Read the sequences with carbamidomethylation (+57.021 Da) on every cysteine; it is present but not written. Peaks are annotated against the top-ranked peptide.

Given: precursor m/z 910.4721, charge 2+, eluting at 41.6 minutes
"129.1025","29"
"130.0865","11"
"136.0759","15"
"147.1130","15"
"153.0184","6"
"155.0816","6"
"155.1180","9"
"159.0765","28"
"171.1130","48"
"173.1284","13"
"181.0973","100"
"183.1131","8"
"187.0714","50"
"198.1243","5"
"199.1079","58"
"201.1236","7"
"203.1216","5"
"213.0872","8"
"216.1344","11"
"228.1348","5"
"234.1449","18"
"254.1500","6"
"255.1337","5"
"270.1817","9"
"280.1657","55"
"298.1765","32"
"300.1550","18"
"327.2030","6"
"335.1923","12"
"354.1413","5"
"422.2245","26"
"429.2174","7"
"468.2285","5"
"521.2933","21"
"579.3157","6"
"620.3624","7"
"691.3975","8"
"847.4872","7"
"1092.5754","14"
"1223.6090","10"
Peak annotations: y1 +K at 147.1130, y2 +S at 234.1449, y3 +T at 335.1923, y4 +S at 422.2245, y5 +V at 521.2933, y6 +V at 620.3624, y7 +A at 691.3975, y9 +GV at 847.4872, y12 +GGM at 1092.5754, y13 +M at 1223.6090, b2 +DA at 187.0714, b3 +L at 300.1550, y1-H2O at 129.1025, y1-NH3 at 130.0865, y2-H2O at 216.1344, b6-H2O at 579.3157, a2 at 159.0765, GVA internal at 228.1348, VAV internal at 270.1817, PTV-H2O internal at 280.1657, PTV internal at 298.1765, GVAV internal at 327.2030, PTVM internal at 429.2174
Call: DALPTVMGGMGVAVVSTSK (confidence 0.99)
PTMs: none
Molecular formula: C77H134N20O26S2
Theoretical neutral mass: 1818.9220 Da
Matched intensity: 57%
Backbone bonds with an ion: 12 of 18
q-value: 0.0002
Protein match: Small ribosomal subunit protein uS8 (rpsH, A0A191W6K9)
Observed mass: 1818.930 Da

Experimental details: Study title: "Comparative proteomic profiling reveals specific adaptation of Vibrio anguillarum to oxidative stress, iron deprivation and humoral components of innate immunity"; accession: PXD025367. Sample species: Vibrio anguillarum. The protease used was trypsin. Instrument and fragmentation method: Q Exactive, HCD.